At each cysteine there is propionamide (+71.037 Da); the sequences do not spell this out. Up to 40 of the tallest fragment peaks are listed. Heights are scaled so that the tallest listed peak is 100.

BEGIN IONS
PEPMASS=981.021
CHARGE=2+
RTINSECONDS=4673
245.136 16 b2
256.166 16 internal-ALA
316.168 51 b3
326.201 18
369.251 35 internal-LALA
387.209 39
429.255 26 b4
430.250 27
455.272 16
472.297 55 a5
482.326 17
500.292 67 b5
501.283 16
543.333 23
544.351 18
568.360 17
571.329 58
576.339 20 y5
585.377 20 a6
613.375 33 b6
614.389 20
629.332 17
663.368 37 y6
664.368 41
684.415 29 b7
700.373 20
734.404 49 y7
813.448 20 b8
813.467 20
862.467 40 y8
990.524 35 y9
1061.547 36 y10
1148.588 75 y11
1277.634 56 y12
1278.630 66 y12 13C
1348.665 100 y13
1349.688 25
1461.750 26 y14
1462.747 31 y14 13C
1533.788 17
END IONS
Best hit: MLALALAESAQQASTQSLK
Conf.: very strong
Modified residues: none
Chemical formula: C83H145N23O29S
Cleavages seen: 13 of 18
Taxon: Homo sapiens
Neutral mass: 1960.027 Da
Order not shown by the fragments: M1-L2, T15-K19

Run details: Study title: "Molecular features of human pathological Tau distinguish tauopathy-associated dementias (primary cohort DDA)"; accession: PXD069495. The specimen is from Homo sapiens. The sample: material: cerebral cortex; clinical group: chronic traumatic encephalopathy; extract: sarkosyl-insoluble fraction. The proteins had been digested by trypsin. Instrument used: timsTOF Pro.